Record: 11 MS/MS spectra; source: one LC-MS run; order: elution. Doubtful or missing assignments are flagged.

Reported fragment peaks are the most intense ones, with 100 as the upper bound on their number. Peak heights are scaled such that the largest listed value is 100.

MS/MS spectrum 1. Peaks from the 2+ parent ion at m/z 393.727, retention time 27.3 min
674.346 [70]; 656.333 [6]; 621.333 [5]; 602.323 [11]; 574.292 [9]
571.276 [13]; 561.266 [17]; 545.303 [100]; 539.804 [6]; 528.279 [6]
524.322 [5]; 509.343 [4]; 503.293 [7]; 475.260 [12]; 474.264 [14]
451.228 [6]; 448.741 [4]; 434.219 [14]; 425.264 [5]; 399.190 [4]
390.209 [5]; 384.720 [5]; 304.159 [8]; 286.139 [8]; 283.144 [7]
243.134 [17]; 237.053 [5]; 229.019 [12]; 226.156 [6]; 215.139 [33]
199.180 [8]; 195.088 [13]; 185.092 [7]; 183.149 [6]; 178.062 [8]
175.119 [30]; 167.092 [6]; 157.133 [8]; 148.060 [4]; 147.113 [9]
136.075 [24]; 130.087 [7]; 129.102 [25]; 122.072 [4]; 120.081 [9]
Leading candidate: KPSAVER, tentative, 40%
Ions assigned: 175.119 [y1], 474.264 [y4], 304.159 [y2], 226.156 [b2], 384.720 [p-H2O++]

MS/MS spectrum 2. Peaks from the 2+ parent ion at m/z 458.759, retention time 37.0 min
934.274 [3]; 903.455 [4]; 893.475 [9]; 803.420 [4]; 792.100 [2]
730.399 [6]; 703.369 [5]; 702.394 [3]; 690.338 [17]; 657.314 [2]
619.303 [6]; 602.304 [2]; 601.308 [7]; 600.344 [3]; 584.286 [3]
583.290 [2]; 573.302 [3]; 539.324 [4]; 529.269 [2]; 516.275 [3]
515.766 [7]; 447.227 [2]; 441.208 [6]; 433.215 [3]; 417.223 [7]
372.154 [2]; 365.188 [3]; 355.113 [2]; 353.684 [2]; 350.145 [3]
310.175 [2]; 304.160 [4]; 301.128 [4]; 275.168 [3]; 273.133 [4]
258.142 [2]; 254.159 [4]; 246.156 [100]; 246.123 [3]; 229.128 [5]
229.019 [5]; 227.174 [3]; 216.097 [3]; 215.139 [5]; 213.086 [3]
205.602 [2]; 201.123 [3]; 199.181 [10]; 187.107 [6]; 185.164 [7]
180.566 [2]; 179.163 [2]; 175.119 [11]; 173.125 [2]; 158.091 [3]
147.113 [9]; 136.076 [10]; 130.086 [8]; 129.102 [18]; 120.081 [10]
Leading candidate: LLASVEER, fair, 80%
Ions assigned: 690.338 [y6], 175.119 [y1], 199.181 [a2], 619.303 [y5], 803.420 [y7], 304.160 [y2], 227.174 [b2], 158.091 [y1-NH3]

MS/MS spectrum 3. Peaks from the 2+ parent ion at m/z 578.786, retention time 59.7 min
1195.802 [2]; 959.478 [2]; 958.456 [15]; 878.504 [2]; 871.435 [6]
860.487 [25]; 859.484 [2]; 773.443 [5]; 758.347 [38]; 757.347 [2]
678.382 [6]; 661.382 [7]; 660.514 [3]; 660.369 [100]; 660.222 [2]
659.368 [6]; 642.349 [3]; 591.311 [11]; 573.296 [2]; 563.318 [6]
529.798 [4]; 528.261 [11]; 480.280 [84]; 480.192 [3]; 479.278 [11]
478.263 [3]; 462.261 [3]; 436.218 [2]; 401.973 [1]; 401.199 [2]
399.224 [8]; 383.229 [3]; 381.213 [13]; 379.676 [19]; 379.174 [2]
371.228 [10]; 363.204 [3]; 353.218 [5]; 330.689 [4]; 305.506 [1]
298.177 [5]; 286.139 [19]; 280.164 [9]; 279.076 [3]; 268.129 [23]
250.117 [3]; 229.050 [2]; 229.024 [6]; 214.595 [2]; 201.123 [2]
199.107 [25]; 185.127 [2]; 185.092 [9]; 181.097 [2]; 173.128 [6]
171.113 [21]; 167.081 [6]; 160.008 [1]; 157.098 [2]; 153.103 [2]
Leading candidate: unknown

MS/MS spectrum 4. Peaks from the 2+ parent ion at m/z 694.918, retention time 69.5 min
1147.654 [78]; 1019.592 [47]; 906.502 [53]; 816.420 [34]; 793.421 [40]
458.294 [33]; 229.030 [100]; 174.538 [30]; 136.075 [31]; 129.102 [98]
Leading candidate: LKGAILTTMLATR, good, 90%
Calculated monoisotopic mass: 1387.8221 Da
Ions assigned: 1147.654 [y11], 906.502 [y8], 1019.592 [y9], 793.421 [y7]

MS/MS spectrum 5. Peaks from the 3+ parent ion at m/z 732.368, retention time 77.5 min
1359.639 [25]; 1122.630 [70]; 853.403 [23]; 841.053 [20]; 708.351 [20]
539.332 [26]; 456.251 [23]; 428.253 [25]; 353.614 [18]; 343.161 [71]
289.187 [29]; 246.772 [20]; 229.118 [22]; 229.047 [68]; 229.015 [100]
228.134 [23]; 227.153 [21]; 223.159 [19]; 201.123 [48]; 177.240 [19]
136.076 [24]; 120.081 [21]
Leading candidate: no confident match

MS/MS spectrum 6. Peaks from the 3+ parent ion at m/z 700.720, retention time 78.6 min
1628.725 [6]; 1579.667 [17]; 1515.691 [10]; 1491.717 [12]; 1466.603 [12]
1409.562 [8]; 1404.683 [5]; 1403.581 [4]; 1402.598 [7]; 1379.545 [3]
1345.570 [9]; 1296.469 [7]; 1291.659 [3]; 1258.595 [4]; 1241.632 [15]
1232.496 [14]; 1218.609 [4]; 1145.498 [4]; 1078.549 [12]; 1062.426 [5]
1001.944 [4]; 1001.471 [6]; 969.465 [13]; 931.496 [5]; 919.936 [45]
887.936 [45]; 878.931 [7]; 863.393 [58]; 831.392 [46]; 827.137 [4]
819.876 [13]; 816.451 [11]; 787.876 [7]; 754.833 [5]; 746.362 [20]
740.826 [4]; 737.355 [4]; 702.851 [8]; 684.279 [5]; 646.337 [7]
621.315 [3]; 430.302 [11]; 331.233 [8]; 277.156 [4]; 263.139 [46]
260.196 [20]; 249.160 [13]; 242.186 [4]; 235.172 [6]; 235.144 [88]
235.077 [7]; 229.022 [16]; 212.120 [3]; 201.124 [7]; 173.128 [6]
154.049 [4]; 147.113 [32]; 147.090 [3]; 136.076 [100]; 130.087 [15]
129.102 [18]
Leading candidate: unknown

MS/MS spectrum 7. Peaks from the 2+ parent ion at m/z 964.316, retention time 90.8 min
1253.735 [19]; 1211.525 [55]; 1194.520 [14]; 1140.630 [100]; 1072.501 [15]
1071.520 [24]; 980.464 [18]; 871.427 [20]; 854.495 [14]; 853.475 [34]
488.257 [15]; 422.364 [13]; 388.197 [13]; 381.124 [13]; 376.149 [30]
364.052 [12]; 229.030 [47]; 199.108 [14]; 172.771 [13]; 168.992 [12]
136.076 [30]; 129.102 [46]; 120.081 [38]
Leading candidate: none found

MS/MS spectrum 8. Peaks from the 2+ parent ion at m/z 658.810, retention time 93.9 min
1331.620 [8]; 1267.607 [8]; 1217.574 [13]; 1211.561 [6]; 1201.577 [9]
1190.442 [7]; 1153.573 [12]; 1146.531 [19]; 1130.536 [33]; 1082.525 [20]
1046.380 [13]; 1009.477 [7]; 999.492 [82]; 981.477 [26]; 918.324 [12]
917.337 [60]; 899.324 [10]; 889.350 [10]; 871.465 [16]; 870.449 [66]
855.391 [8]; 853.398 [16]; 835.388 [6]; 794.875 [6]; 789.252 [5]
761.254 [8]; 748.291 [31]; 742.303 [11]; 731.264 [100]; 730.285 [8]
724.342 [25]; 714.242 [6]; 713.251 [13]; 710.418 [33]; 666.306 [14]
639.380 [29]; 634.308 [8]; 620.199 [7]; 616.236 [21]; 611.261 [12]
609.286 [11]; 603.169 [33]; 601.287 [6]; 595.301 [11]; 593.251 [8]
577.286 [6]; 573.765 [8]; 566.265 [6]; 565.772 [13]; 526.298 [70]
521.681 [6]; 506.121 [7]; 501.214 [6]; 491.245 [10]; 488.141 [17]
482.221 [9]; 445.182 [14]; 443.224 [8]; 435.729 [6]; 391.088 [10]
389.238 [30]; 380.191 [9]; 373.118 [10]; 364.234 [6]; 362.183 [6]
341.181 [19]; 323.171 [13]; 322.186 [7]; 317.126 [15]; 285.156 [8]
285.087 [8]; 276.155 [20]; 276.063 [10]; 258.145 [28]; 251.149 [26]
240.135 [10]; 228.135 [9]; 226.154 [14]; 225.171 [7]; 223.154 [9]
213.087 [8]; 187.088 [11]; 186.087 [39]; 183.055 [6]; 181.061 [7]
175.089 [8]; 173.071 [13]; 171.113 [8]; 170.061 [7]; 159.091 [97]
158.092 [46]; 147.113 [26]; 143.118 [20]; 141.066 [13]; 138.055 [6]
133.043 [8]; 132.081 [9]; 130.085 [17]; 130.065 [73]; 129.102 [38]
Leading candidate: unidentified
Some peaks fit a peptide that may have been co-isolated: KPDC[Carbamidomethyl]DDWESGLNAM[Oxidation]EC[Carbamidomethyl]ALHLEK (4+, m/z 659.29): 147.113 [y1], 226.154 [b2], 276.155 [y2], 341.181 [b3], 389.238 [y3], 501.214 [b4], 526.298 [y4], 616.236 [b5], 639.380 [y5], 710.418 [y6], 731.264 [b6], 870.449 [y7], 999.492 [y8], 1146.531 [y9], 1190.442 [b10]

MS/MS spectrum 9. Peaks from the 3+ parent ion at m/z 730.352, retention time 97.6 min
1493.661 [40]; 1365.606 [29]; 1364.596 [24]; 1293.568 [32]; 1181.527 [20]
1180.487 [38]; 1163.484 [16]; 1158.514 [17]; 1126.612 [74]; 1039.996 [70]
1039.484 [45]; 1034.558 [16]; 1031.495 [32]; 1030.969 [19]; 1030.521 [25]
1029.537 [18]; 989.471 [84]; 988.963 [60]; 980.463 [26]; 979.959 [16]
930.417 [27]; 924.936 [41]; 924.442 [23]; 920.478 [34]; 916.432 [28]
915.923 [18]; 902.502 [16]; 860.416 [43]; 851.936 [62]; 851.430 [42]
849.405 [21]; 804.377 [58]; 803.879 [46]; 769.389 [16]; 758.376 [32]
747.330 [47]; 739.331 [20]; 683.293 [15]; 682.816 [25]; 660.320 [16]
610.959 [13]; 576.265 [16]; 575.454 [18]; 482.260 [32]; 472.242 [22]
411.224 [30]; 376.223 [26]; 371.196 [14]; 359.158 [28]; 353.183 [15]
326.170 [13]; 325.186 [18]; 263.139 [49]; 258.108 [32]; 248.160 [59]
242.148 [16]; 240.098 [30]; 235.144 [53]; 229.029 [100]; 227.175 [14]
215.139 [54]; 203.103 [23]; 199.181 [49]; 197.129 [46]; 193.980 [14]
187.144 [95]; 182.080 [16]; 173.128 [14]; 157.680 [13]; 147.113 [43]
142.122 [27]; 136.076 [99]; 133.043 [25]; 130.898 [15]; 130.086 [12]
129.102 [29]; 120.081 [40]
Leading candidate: KTSEDIM[Oxidation]LVYPAGDQNTYK, speculative, 30%; EQIDNLATELC[Carbamidomethyl]RINEDQK, speculative, 15%
Ions assigned under the best match: 136.076 [imm. Y], 263.139 [y4++], 147.113 [y1], 758.376 [y13++], 411.224 [y3], 129.102 [y1-H2O], 916.432 [b8-H2O], 980.463 [y17++], 1030.969 [y18++], 130.086 [y1-NH3]

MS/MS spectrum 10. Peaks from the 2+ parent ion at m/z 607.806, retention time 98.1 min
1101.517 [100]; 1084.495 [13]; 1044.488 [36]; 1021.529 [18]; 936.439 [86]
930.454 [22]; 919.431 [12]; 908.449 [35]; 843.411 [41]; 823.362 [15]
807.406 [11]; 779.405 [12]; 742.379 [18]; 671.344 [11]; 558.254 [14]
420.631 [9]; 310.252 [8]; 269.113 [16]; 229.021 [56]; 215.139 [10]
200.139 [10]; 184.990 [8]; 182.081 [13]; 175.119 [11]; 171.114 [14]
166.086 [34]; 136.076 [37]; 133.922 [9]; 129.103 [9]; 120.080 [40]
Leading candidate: IGNSYFKEEK, fair, 80%
Ions assigned: 1101.517 [y9], 843.411 [y6], 120.080 [imm. F], 136.076 [imm. Y], 1044.488 [y8], 930.454 [y7], 171.114 [b2], 1084.495 [y9-NH3], 129.103 [y1-H2O]

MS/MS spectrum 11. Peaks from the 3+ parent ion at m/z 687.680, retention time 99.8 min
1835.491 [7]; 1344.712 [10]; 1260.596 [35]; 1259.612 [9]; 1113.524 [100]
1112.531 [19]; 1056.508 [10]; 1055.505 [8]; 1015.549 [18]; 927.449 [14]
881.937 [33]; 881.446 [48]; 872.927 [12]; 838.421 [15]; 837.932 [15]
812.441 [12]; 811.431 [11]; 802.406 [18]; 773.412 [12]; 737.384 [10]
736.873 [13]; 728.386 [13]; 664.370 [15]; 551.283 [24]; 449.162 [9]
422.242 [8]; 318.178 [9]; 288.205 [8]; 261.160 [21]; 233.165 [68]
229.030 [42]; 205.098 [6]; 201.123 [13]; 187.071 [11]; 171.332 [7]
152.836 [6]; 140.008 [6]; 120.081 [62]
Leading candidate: none found
Some peaks fit a peptide that may have been co-isolated: IFGEDFIEQFK (2+, m/z 686.84): 261.160 [b2], 318.178 [b3], 422.242 [y3], 551.283 [y4], 664.370 [y5], 811.431 [y6], 1055.505 [y8], 1112.531 [y9]

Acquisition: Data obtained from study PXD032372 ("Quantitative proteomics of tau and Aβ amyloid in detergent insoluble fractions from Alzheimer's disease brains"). The sample under study is from Homo sapiens. Recorded for this sample: material: frontal cortex; clinical group: Alzheimer's disease. The protease here was trypsin. Fragmentation was carried out by HCD, with Orbitrap Eclipse as the instrument.